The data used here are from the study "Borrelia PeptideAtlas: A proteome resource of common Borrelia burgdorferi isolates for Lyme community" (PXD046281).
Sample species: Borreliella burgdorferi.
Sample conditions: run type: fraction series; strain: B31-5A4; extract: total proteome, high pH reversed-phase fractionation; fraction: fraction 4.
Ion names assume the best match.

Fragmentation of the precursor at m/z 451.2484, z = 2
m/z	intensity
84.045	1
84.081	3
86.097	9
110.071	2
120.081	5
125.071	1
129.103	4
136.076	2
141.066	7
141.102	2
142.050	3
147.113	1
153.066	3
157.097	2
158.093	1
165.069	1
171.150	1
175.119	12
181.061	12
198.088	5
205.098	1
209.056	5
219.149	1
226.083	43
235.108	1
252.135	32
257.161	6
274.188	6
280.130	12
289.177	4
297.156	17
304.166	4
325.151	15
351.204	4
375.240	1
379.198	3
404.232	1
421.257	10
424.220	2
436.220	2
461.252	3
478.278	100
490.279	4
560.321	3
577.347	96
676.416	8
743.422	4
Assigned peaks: no assignments
Likeliest peptide: unknown